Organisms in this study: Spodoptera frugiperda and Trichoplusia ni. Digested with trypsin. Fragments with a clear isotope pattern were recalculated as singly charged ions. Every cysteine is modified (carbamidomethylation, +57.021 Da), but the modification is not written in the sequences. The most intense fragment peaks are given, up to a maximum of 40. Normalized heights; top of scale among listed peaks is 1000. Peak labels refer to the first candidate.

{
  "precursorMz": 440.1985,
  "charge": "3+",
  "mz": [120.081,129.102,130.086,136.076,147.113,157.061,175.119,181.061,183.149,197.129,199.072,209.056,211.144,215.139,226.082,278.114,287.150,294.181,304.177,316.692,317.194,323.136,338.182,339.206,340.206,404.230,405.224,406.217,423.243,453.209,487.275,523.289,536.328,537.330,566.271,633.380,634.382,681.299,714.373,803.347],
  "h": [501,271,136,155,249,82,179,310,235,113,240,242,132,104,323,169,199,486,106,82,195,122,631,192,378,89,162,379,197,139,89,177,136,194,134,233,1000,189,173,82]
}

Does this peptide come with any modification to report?
No modification to report.

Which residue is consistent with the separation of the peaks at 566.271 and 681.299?
Subtraction gives 115.028, which matches the residue mass of aspartate (D) (115.027).

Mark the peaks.
ion	m/z
y1 +R	175.119
y2 +Y	338.182
y3 +D	453.209
b2 +FR	304.177
b4 +FD	566.271
b5 +D	681.299
b2-NH3	287.150
imm. F	120.081
imm. Y	136.076

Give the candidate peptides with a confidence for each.
FRFDDNADYR [high]

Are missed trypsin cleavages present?
It contains 1, located after R2.

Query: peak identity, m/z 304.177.
m/z 304.177, ion b2, the first 2 residues (FR), charge 1+.

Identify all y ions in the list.
y1, y2 and y3.